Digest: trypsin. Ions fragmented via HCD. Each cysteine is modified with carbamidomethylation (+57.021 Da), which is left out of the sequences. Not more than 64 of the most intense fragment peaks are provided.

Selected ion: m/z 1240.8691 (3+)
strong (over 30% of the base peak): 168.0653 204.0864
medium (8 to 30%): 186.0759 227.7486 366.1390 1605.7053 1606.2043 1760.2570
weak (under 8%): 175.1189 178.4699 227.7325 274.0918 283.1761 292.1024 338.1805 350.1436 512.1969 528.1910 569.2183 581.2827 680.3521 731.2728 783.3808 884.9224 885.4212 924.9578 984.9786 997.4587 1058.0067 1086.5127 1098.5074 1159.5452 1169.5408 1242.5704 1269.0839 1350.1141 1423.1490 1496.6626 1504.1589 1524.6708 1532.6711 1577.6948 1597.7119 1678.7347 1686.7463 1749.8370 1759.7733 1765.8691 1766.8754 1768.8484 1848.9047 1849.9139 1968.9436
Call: ISPGKNATGMEVGWYR carrying about 1955 Da of N-glycan of unsettled composition - 0.90
Measured neutral mass: 3719.585 Da
Fragment ions: 204.0864 -> ox HexNAc, 168.0653 -> ox HexNAc-2H2O, 366.1390 -> ox HexHexNAc, 186.0759 -> ox HexNAc-H2O, 1968.9436 -> Y1, 274.0918 -> ox NeuAc-H2O, 984.9786 -> Y1++, 680.3521 -> y5, 997.4587 -> y8, 283.1761 -> PGK internal, 1766.8754 -> Y0 iso1, 1169.5408 -> y10, 175.1189 -> y1, 528.1910 -> ox Hex2HexNAc, 1098.5074 -> y9, 292.1024 -> ox NeuAc, 1765.8691 -> Y0, 783.3808 -> y14++, 581.2827 -> y4, 338.1805 -> y2